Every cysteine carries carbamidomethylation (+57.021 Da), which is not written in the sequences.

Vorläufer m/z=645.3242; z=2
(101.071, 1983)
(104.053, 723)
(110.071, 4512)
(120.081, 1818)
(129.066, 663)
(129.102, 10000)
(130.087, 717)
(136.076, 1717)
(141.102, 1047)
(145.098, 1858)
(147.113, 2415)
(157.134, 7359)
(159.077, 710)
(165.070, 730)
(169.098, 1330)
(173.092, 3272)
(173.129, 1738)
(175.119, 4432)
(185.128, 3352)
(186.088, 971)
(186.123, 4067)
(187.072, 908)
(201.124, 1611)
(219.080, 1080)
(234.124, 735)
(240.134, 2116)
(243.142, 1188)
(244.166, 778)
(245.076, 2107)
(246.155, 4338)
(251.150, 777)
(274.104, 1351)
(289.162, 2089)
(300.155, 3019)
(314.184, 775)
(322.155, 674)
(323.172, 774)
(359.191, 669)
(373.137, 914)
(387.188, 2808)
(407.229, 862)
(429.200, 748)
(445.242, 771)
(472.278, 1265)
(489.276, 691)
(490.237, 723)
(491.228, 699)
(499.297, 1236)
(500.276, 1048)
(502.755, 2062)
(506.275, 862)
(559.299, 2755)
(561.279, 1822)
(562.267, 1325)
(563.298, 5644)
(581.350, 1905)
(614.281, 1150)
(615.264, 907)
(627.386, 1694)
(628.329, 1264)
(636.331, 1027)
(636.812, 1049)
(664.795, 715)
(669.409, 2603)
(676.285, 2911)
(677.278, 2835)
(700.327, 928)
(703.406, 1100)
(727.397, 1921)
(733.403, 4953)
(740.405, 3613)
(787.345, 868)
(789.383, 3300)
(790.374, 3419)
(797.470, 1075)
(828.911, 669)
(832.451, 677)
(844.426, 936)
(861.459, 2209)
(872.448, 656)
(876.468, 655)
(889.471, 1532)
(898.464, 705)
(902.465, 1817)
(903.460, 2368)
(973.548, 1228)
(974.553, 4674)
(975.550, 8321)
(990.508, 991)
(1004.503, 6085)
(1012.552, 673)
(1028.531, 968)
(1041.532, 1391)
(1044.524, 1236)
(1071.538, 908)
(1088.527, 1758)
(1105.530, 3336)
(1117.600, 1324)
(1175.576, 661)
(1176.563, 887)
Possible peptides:
1) AIDEQGIGAIM[Oxidation]R - 90%
Monoisotopic mass: 1288.6445 Da
Matched intensity: 26%
Bond coverage: 9 of 11
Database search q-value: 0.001
Observed mass: 1288.634 Da
Stretches of unproven order: A1-I2, A9-I10
Peak annotations: 157.134 a2, 563.298 y5, 733.403 y7, 175.119 y1, 185.128 b2, 1105.530 y10, 300.155 b3, 669.409 y7-CH4SO, 861.459 y8, 101.071 immonium Q, 1041.532 y10-CH4SO, 499.297 y5-CH4SO, 614.281 b6, 636.812 parent-NH3 2+, 636.331 parent-H2O 2+, 990.508 y9, 373.137 internal DEQ, 506.275 y4, 429.200 b4, 104.053 immonium M, 322.155 y2

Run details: Protein cleavage by trypsin. Tandem mass spectra were obtained on Orbitrap Exploris 480 by means of HCD fragmentation.